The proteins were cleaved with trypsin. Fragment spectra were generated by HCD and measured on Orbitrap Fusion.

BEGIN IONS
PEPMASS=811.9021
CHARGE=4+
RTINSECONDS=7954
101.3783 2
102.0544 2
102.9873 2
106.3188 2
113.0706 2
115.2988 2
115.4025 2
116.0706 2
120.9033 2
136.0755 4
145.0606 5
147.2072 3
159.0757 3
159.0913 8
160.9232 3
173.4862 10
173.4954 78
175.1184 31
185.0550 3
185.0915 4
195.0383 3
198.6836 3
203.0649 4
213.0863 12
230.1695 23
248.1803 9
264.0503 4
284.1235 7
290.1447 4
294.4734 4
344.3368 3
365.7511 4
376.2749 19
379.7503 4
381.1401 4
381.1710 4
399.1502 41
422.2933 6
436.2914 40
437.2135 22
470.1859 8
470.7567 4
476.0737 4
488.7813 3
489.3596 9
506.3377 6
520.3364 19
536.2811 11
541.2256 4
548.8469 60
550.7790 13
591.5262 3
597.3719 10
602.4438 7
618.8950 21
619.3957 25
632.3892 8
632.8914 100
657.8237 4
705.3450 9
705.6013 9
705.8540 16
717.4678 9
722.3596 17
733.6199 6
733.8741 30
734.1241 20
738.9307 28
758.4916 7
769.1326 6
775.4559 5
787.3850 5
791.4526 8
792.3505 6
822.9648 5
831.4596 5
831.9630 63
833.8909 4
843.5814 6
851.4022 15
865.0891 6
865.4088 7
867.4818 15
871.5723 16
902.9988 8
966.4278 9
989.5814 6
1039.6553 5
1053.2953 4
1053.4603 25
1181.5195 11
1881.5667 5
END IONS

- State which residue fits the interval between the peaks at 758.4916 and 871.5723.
  Taking the difference yields 113.0807, in agreement with leucine or isoleucine (L/I), residue mass 113.0841.

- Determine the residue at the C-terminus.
  It is arginine (R).

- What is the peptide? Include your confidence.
  (tmt)-GNK(tmt)IPAGPAPDADAAGDSGASDEWVFDR
Reliability: almost certain, 99%

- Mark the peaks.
  y_1 (175.1184); y_2 (290.1447); y_3 (437.2135); y_4 (536.2811); y_5 (722.3596); y_6 (851.4022); y_7 (966.4278); y_8 (1053.4603); y_10 (1181.5195); b_3 (758.4916); b_3^2 (379.7503); b_4 (871.5723); b_4^2 (436.2914); b_6 (1039.6553); b_6^2 (520.3364); b_7^2 (548.8469); b_8^2 (597.3719); b_9^2 (632.8914); b_11^2 (738.9307); b_13^2 (831.9630); b_14^2 (867.4818); b_15^2 (902.9988); b_13-H2O^2 (822.9648); a_4 (843.5814); internal-SG (145.0606); internal-AS (159.0757); internal-DS-H2O (185.0550); internal-PD-CO (185.0915); internal-DS (203.0649); internal-PD (213.0863); internal-APD (284.1235); internal-PDAD (399.1502); internal-PDADA (470.1859); internal-PDADAA (541.2256); imm(E) (102.0544); imm(W) (159.0913); tag ion (230.1695)

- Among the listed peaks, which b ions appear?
  b3, b4, b6, b7, b8, b9, b11, b13, b14 and b15.